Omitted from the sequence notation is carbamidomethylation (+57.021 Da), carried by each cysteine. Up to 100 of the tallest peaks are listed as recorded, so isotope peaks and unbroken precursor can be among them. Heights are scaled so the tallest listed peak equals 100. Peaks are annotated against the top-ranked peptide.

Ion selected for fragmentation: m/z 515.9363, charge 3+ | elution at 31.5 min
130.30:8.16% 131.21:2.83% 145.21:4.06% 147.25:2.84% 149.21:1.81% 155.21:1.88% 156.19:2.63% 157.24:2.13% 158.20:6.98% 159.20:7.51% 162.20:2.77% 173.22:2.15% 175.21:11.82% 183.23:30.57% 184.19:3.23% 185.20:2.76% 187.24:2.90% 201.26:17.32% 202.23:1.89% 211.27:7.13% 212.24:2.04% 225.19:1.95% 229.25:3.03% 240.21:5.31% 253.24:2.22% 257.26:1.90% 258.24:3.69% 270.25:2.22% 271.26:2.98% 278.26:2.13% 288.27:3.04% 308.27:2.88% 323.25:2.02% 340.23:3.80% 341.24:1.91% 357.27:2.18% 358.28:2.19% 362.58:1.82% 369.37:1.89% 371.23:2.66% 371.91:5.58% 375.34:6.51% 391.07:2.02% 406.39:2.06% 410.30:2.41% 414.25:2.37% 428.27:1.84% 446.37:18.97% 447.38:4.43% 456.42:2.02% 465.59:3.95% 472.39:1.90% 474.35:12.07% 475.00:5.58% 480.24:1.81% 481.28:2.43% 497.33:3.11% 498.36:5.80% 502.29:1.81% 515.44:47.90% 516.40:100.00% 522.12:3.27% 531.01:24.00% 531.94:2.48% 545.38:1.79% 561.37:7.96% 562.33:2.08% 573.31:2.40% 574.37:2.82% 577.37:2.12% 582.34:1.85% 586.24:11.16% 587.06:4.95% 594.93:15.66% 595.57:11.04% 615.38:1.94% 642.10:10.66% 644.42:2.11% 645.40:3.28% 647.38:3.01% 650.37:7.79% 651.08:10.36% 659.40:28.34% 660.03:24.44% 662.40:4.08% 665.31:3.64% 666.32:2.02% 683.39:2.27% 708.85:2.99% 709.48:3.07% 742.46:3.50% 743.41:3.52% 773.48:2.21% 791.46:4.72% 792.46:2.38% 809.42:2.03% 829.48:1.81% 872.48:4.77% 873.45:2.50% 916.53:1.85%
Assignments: 659.40 is y11^2; 531.01 is y9^2; 446.37 is y4; 201.26 is a2; 594.93 is y10^2; 474.35 is y8^2; 175.21 is y1; 586.24 is b10^2; 561.37 is y5; 211.27 is b2-H2O; 158.20 is y1-NH3; 375.34 is y3; 791.46 is y7; 447.38 is y4 13C; 662.40 is y6; 340.23 is b3-H2O; 288.27 is y2; 229.25 is b2; 708.85 is y12^2; 271.26 is y2-NH3; 792.46 is y7 13C; 270.25 is y2-H2O; 357.27 is y3-H2O; 562.33 is y5 13C; 582.34 is b5-NH3
Possible identities:
1) EVEQLRETDASLR	99%
Elemental formula: C63H108N20O25 | Explained intensity: 32% | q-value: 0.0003 | Species: Trypanosoma brucei | Observed mass: 1544.787 Da

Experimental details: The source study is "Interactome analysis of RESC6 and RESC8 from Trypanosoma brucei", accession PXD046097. Species: Trypanosoma brucei. Conditions of this sample: strain: procyclic form 29-13; material: mitochondrial extract; extract: streptavidin pulldown of biotinylated proteins; genotype: RESC8-TurboID, RESC14 RNAi. Enzyme: trypsin. Measured on Orbitrap Fusion Lumos (HCD). Expect fragment mass errors of up to 0.5 m/z.